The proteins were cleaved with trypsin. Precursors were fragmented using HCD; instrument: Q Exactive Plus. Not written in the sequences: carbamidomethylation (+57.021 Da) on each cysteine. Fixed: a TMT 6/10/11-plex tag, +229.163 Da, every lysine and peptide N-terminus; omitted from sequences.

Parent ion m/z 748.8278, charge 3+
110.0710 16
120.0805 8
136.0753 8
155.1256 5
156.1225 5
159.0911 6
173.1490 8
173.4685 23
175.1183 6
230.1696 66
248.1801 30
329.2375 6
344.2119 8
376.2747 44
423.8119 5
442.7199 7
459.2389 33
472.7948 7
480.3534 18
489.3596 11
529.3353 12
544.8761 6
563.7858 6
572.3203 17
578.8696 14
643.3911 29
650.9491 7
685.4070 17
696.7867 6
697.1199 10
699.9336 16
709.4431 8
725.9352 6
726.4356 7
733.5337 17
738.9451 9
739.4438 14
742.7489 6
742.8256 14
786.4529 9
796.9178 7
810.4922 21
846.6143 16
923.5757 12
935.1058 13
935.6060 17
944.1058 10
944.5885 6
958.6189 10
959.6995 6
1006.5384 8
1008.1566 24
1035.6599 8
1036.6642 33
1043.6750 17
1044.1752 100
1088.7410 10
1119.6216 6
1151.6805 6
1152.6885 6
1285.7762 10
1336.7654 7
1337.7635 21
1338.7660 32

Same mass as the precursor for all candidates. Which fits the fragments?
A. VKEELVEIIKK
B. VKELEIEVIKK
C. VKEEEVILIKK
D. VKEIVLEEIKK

A
Ion types: b and y; matched: 19 for A, 9 for B, 15 for C and 8 for D.

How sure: almost certain, 99%
Annotation: 230.1696 (tag ion); 329.2375 (b1); 376.2747 (y1); 423.8119 (y3(2+)); 472.7948 (b4(2+)); 480.3534 (y4(2+)); 529.3353 (b5(2+)); 544.8761 (y5(2+)); 578.8696 (b6(2+)); 643.3911 (b7(2+)); 650.9491 (y7(2+)); 699.9336 (b8(2+)); 733.5337 (y2); 742.8256 (prec-H2O(3+)); 846.6143 (y3); 935.1058 (b10(2+)); 935.6060 (b10(2+)+i); 944.5885 (b4); 958.6189 (y10(2+)); 959.6995 (y4); 1088.7410 (y5); 1285.7762 (b7)